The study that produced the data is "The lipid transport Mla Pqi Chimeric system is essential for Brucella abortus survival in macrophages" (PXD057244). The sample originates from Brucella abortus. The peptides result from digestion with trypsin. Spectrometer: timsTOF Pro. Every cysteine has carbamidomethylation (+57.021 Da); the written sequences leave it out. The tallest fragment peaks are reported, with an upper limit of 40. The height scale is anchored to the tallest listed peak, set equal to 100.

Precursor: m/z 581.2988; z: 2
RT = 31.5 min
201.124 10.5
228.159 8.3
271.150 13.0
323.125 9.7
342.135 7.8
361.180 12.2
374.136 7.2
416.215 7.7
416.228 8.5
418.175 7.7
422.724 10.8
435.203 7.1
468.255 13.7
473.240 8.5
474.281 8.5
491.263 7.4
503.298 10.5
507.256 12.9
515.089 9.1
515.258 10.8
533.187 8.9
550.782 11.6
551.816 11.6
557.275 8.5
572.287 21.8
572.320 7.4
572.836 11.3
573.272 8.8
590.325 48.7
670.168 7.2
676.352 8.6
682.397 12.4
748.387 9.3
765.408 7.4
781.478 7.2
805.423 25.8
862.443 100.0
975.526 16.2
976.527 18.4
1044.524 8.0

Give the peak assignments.
503.30 (y4), 590.33 (y5), 748.39 (y7), 805.42 (y8), 862.44 (y9), 975.53 (y10), 572.32 (y5-18), 422.72 (y9-18(2+)), 572.29 (p-18(2+)), 976.53 (y10 13C)

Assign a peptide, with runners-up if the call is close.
{"ADLGGSASGLWK": "99%"}

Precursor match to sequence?
Theoretical m/z = 581.2986, thus error = +0.4 ppm.